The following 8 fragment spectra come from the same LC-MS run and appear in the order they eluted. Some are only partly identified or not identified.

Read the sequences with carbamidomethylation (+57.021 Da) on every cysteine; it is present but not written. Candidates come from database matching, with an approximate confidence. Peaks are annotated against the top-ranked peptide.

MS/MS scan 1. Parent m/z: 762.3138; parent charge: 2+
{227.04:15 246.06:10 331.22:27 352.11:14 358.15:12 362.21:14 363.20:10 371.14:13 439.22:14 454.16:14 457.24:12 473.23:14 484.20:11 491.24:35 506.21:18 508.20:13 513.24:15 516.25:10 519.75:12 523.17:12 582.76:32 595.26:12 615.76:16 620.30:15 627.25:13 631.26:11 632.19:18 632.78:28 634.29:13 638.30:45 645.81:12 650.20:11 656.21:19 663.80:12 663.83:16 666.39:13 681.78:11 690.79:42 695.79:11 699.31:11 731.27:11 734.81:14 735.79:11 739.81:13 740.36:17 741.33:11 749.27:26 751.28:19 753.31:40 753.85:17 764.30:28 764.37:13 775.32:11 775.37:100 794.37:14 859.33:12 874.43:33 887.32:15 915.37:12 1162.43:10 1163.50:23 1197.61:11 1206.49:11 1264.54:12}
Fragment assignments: 362.21: y3 +NTK; 491.24: y4 +E; 638.30: y5 +F; 775.37: y6 +H; 874.43: y7 +V; 1163.50: y9 +CE; 1264.54: y10 +T; 632.78: y10^2+; 650.20: b6; 749.27: b7 +V; 1162.43: b10 +HFE; 473.23: y4-18; 620.30: y5-18; 681.78: y11-17^2+; 632.19: b6-18; 731.27: b7-18; 508.20: b9-18^2+; 753.31: precursor-18^2+; 513.24: int. EVHF
Best hit: GSN(+0.98)TCEVHFENTK
Estimated confidence: probable
Could also be: none in contention
Backbone bonds with an ion: 7 of 12; Neutral mass: 1522.613 Da

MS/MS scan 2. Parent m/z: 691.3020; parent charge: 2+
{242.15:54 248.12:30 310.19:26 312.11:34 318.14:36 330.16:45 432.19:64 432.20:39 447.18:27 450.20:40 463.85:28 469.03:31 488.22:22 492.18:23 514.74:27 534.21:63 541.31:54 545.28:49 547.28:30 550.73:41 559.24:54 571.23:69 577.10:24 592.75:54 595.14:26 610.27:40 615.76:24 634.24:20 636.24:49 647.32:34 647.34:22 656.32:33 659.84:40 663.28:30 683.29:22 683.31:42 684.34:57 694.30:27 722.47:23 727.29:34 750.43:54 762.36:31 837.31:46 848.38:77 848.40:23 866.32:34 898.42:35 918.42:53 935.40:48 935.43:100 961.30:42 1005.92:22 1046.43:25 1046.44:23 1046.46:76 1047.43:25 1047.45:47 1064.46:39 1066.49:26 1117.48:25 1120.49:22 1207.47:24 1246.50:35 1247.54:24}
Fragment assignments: 432.20: y3 +CPR; 545.28: y4 +L; 848.40: y7 +SDT; 935.43: y8 +S; 1064.46: y9 +E; 318.14: b3 +YT(-18.01)A; 447.18: b4 +E; 534.21: b5 +S; 837.31: b8 +SDT; 1207.47: b11 +LCP; 1046.46: y9-18; 1047.45: y9-17; 1117.48: y10-18; 559.24: y10-18^2+
Best hit: YT(-18.01)AESSDTLCPR
Estimated confidence: possible
Could also be: YTAE(-18.01)SSDTLCPR - possible
Neutral mass: 1380.589 Da

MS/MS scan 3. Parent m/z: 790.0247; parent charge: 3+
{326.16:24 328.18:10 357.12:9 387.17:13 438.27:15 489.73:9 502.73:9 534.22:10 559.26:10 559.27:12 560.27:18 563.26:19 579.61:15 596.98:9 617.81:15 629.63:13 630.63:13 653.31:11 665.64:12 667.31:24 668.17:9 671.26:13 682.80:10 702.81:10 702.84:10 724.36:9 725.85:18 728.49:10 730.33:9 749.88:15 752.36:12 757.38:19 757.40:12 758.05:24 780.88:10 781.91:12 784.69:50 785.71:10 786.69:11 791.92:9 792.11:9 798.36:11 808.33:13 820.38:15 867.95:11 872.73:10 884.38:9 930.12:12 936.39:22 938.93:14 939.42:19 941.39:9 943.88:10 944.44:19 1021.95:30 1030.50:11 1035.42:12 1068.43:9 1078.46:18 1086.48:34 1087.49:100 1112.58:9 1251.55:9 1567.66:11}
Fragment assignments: 563.26: y5; 808.33: y7 +NM; 936.39: y8 +Q; 1251.55: y11 +SEV; 884.38: y15^2+; 1021.95: y17^2+ +FQ; 1086.48: y18^2+ +E; 326.16: b3 +PVE; 730.33: b6 +FQE; 502.73: b8^2+ +HH; 559.27: b9^2+ +L; 667.31: b11^2+ +SE; 780.88: b13^2+ +VQ; 938.93: b16^2+ +NMA; 939.42: y16-18^2+
Best hit: PVEFQEHHLSEVQNMASEEK
Estimated confidence: probable
Could also be: none in contention
Backbone bonds with an ion: 11 of 19; Neutral mass: 2367.052 Da; Termini: one end was not made by the enzyme

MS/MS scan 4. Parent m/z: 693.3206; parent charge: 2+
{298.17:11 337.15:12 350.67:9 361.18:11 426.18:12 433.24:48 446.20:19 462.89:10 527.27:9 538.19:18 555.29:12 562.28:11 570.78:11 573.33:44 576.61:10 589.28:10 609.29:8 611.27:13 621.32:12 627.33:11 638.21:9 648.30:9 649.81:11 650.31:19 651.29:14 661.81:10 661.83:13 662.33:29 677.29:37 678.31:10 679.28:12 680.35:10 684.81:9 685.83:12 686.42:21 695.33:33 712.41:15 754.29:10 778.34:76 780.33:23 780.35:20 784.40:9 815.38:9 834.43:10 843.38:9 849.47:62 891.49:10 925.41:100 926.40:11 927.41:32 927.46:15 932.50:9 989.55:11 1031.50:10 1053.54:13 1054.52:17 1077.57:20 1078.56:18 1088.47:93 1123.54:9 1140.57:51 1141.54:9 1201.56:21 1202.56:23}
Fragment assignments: 562.28: y4; 677.29: y5 +D; 778.34: y6 +T; 925.41: y7 +F; 1088.47: y8 +Y; 1201.56: y9 +L; 649.81: y10^2+ +P; 298.17: b3 +SPL; 684.81: precursor-17^2+; 1202.56: y9 M+1
Best hit: SPLYFTDCNLR
Estimated confidence: possible
Could also be: SPIYFTDCNLR - possible
Neutral mass: 1384.627 Da

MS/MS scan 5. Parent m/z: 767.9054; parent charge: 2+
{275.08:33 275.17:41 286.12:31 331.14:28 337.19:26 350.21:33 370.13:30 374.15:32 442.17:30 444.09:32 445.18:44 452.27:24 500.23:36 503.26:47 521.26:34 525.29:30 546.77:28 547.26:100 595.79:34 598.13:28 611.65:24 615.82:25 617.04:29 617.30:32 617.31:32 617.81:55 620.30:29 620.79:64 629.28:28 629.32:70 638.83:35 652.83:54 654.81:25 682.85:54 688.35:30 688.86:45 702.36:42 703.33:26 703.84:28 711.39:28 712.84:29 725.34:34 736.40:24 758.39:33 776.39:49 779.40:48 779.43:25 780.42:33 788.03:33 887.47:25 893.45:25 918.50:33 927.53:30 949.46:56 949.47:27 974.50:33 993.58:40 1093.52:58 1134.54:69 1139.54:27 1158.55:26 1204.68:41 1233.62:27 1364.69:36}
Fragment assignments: 779.43: y6; 1204.68: y11; 1364.69: y12 +C; 682.85: y12^2+; 331.14: b3 +AVC; 445.18: b5 +GG; 893.45: b9; 652.83: b12^2+ +PQW; 702.36: b13^2+ +V
Best hit: AVCGGVLVHPQWVL
Estimated confidence: probable
Could also be: none in contention
Backbone bonds with an ion: 7 of 13; Neutral mass: 1533.796 Da; Termini: one end was not made by the enzyme

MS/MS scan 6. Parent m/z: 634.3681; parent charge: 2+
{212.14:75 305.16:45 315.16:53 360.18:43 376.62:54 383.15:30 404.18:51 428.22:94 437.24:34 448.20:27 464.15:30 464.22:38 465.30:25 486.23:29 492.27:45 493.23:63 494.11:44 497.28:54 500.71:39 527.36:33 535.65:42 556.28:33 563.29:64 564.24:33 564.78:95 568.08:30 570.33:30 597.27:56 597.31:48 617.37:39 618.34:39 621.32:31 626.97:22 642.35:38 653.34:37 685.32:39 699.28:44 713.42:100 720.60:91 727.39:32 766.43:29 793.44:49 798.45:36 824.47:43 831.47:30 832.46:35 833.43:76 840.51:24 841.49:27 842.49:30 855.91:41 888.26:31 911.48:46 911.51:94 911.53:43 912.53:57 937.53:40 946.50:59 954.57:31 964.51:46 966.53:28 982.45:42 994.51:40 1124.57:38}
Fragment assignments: 527.36: y5; 713.42: y6 +W; 841.49: y7 +Q; 954.57: y8 +I; 911.51: b8; 824.47: y7-17; 937.53: y8-17
Best hit: ALEIQWGIPIK
Estimated confidence: probable
Could also be: none in contention
Backbone bonds with an ion: 5 of 10; Neutral mass: 1266.722 Da

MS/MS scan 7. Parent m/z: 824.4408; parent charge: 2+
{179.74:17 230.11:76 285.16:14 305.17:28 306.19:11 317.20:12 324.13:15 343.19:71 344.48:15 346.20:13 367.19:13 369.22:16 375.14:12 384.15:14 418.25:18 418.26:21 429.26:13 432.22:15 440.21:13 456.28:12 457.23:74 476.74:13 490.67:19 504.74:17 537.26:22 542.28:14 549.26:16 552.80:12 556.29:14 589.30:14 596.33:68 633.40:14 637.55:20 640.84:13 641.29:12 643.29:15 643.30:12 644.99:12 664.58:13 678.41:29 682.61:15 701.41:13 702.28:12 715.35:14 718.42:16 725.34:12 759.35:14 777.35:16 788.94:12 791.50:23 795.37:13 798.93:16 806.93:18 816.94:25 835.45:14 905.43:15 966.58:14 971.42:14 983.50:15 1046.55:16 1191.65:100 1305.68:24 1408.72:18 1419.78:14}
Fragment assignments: 305.17: y3 +ASK; 418.26: y4 +I; 678.41: y6 +FI; 791.50: y7 +L; 1191.65: y11; 596.33: y11^2+; 1305.68: y12 +N; 230.11: b2 +TQ; 343.19: b3 +L; 457.23: b4 +N; 440.21: b4-17; 537.26: b5-17
Best hit: TQLNPESSLFIIASK
Estimated confidence: probable
Could also be: none in contention
Backbone bonds with an ion: 7 of 14; Neutral mass: 1646.867 Da; Termini: one end was not made by the enzyme

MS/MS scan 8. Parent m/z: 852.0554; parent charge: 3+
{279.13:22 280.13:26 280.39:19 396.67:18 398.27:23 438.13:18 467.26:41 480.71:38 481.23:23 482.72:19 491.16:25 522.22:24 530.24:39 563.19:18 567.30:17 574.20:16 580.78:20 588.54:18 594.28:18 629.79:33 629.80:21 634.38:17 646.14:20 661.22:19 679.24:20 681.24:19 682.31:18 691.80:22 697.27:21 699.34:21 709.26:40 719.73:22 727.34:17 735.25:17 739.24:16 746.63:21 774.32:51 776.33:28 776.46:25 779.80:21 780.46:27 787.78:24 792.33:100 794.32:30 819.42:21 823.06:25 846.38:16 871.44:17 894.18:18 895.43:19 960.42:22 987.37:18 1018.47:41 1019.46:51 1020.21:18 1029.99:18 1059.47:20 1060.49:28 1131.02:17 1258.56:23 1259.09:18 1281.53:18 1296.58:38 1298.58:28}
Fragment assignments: 279.13: y2 +PY; 987.37: y7; 1296.58: y10 +PVI; 491.16: b4; 679.24: b6 +TS; 792.33: b7 +L; 960.42: b9 +PA; 1059.47: b10 +V; 1258.56: b12 +QA; 574.20: b5-18; 661.22: b6-18; 774.32: b7-18; 846.38: precursor-17^3+
Best hit: CCGLTSLPAVQAPVIQECYQPY
Estimated confidence: possible
Could also be: none in contention
Neutral mass: 2553.144 Da

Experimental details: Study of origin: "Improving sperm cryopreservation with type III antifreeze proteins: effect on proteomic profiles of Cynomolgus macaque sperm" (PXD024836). Recorded for this sample: organism: Macaca fascicularis; material: sperm. Digested with trypsin. Instrument for these spectra: timsTOF Pro.